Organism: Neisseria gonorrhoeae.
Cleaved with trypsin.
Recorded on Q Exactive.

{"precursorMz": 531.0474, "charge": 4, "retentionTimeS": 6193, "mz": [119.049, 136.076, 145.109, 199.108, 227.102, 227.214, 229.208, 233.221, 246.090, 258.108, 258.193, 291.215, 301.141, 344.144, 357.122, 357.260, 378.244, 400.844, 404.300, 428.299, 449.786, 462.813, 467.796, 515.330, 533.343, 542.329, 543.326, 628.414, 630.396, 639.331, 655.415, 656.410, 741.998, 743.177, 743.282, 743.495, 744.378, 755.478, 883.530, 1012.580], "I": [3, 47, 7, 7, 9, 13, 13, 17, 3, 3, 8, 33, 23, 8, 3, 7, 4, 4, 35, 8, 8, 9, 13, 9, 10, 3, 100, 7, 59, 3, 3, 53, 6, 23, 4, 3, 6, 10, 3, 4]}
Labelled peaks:
  136.08 Imm-Y
  145.11 whole tag
  199.11 internal-PE-CO
  227.10 internal-PE
  246.09 internal-MGG
  258.11 internal-QE
  258.19 b1
  291.22 y1
  357.26 b2
  404.30 y2
  428.30 b3
  515.33 y3-H2O
  533.34 y3
  543.33 b4
  628.41 a5
  630.40 y4
  656.41 b5
  755.48 b6
  883.53 b7
  1012.58 b8
Proposed peptides:
  (itraq4)-LVADLVQEMGGAYPELK(itraq4) (90%)
Mods: an iTRAQ 4-plex tag on the N-terminus and an iTRAQ 4-plex tag on K17 | Molecular formula: C90[13C]6H157N21[15N]2O28S | Monoisotopic mass: 2120.1431 Da | Error: +8.2 ppm | Matched intensity: 72% | Bond coverage: 12 of 16 | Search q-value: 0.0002 | Protein: Alanine--tRNA ligase (alaS, Q5F7C4) | Residues: 333-349 | Organism: Neisseria gonorrhoeae